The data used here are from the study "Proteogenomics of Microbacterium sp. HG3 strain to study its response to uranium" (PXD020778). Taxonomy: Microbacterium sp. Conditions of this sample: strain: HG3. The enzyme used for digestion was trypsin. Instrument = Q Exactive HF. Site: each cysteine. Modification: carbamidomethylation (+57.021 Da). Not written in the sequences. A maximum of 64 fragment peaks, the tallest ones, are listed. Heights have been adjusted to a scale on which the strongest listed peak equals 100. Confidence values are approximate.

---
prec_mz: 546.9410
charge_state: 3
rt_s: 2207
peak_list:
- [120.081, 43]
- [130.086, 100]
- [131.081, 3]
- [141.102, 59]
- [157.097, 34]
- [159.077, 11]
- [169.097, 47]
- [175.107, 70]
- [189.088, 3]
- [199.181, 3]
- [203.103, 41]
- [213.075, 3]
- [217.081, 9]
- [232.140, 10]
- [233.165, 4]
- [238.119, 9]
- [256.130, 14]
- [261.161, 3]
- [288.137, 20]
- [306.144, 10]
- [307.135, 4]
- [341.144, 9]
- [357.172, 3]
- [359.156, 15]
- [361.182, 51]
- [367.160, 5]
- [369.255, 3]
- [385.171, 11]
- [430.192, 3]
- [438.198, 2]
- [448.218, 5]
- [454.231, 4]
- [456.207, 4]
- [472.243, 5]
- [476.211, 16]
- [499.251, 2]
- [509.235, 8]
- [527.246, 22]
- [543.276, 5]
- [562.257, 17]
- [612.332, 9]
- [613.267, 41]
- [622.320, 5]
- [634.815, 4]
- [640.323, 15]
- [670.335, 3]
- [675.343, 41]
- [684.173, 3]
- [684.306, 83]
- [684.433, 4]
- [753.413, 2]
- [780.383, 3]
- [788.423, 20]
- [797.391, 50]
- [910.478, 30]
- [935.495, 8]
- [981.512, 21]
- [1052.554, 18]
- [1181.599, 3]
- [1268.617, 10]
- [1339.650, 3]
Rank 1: TTPASEAALIAHDERG
How sure: 99%
Monoisotopic mass: 1637.8009 Da; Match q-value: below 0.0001; Protein match: Chorismate synthase (aroC, A0ACD4BB37)
Peak identities: 232.140 = y2, 361.182 = y3, 476.211 = y4, 613.267 = y5, 307.135 = y5^2+, 684.306 = y6, 797.391 = y7, 910.478 = y8, 981.512 = y9, 1052.554 = y10, 1181.599 = y11, 1268.617 = y12, 634.815 = y12^2+, 1339.650 = y13, 670.335 = y13^2+, 203.103 = b2, 175.107 = a2, 131.081 = AS-28 internal, 141.102 = PA-28 internal, 159.077 = AS internal, 169.097 = PA internal, 189.088 = SE-28 internal, 217.081 = SE internal, 238.119 = PAS-18 internal, 256.130 = PAS internal, 359.156 = ASEA internal, 385.171 = PASE internal, 456.207 = PASEA internal, 527.246 = PASEAA internal